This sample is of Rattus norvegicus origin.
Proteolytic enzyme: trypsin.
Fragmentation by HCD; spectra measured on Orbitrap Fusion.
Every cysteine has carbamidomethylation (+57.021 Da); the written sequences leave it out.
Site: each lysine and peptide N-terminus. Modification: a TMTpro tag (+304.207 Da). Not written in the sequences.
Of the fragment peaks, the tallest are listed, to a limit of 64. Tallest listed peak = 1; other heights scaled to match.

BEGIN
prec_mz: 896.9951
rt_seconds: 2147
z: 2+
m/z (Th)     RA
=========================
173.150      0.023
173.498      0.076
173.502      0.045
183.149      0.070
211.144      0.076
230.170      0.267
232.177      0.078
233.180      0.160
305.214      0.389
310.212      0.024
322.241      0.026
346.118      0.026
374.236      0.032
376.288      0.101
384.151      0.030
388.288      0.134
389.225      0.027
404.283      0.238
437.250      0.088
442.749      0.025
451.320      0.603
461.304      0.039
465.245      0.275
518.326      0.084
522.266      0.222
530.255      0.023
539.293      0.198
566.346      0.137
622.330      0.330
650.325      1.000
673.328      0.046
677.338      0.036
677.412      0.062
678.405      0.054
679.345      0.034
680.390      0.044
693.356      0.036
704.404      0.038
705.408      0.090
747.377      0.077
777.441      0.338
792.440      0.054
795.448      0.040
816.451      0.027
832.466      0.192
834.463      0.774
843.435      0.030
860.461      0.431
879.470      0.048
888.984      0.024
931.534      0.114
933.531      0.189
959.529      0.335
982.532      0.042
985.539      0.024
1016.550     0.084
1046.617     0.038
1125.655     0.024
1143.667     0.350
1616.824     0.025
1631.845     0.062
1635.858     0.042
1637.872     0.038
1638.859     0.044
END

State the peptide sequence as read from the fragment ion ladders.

A neutral mass of 1791.976 Da follows from the precursor at m/z 896.9951 with charge 2+.

Stepping through the y ions from the C-terminus, beginning from water plus a proton (19.018):
y1 451.320: +432.302 = K(+304.21)
y2 566.346: +115.026 = D
y3 680.390: +114.044 = N
y4 777.441: +97.051 = P
y5 834.463: +57.022 = G
y6 933.531: +99.068 = V
y7 1046.617: +113.086 = L/I
y8 1143.667: +97.050 = P
Delta mass, final y ion to intact peptide (MH+): 649.32 = a gap, not read here

b ladder (N-terminus first), start = proton (1.007):
b1 465.245: +464.238 = C(+57.02) with the terminal +304.21
b2 522.266: +57.021 = G
b3 650.325: +128.059 = Q
b4 747.377: +97.052 = P
b5 860.461: +113.084 = L/I
b6 959.529: +99.068 = V
b7 1016.550: +57.021 = G

Assigned peptide CGQPLVGPNDK, theoretical mass 1791.980 Da. Telling L from I takes more than these masses.

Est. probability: 0.99
Matched peaks:
int(PL-CO) 183.149
int(PL) 211.144
tag ion 305.214
int(PLV) 310.212
int(GPND) 384.151
a(1) 437.250
y(1) 451.320
b(1) 465.245
b(2) 522.266
y(2) 566.346
a(3) 622.330
b(3) 650.325
y(3) 680.390
b(4) 747.377
y(4) 777.441
y(5)-H2O 816.451
a(5) 832.466
y(5) 834.463
b(5)-NH3 843.435
b(5) 860.461
a(6) 931.534
y(6) 933.531
b(6) 959.529
b(7) 1016.550
y(7) 1046.617
y(8)-H2O 1125.655
y(8) 1143.667